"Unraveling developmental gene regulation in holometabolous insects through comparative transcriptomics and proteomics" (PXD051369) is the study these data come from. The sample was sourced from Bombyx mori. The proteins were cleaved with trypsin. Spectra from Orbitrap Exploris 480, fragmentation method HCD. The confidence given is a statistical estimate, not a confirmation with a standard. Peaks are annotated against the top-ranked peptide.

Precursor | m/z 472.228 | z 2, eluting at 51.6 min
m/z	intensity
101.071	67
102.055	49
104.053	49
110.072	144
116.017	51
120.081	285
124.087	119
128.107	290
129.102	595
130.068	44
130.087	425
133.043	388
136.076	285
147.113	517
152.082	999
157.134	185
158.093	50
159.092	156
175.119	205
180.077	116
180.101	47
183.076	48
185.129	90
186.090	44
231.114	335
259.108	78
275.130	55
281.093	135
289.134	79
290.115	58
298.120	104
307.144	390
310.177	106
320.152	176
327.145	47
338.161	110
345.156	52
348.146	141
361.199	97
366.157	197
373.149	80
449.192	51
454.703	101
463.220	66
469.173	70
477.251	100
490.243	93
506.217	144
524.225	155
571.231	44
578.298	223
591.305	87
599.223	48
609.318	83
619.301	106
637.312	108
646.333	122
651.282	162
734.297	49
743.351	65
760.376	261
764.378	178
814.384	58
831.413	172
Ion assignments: 110.072 imm. H; 129.102 y1-H2O; 130.087 y1-NH3; 133.043 imm. C(cam); 147.113 y1; 152.082 a1; 159.092 imm. W; 180.077 b1; 289.134 y2-H2O; 290.115 y2-NH3; 307.144 y2; 327.145 internal-WTG-H2O; 338.161 a2; 345.156 internal-WTG; 348.146 b2-H2O; 366.157 b2; 449.192 b3-H2O; 463.220 precursor-H2O²⁺; 477.251 y4; 506.217 b4-H2O; 524.225 b4; 578.298 y5; 609.318 a5; 619.301 b5-H2O; 637.312 b5; 764.378 y6
Call: [+42.0106]-HWTGLC[+57.0215]K 0.90
Formula: C42H62N12O11S
Calculated mass: 942.4382 Da
Matched intensity: 56%
Backbone bonds with an ion: 6 of 6
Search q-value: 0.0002
Protein's organism: Bombyx mori
Neutral mass: 942.441 Da
Residues whose order the peaks leave open: none